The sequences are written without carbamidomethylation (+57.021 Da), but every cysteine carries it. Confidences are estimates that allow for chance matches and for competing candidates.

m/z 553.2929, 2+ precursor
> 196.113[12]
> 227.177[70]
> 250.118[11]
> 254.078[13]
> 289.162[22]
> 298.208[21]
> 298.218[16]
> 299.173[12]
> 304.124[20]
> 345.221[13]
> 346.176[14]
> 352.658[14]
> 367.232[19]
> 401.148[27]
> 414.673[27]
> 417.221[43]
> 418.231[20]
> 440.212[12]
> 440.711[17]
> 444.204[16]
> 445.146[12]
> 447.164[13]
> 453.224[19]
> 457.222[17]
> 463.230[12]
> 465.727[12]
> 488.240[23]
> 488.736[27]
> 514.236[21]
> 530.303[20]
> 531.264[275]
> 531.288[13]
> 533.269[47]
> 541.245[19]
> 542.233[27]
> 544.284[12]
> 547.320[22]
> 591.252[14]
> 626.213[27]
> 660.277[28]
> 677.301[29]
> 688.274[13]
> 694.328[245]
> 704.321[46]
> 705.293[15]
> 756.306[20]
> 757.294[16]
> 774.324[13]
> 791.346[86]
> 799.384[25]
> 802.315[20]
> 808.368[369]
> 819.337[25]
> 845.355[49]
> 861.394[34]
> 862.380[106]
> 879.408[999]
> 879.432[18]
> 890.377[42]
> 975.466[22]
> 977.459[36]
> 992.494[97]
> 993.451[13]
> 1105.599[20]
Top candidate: LIANYNQNR - very strong, 99%
PTMs: none | Formula: C47H76N16O15 | Error: +3.3 ppm | Cleavages seen: 7 of 8 | Cleavage: one end was not made by the enzyme | Residues the ladder does not order: N8-R9
Interpreted peaks: 879.408 y7, 808.368 y6, 531.264 y4, 694.328 y5, 862.380 y7-NH3, 992.494 y8, 791.346 y6-NH3, 227.177 b2, 417.221 y3, 677.301 y5-NH3, 488.240 y8-NH3 2+, 975.466 y8-NH3, 289.162 y2, 514.236 y4-NH3, 544.284 parent-H2O 2+, 299.173 internal-IAN, 440.212 y7 2+

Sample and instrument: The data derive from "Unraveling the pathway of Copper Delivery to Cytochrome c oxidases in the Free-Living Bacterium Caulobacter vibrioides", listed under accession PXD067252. Biological source: Caulobacter vibrioides NA1000. Sample details: strain: NA1000; material: whole cells. Digestion enzyme: trypsin. The mass spectrometer used for acquisition was timsTOF Pro.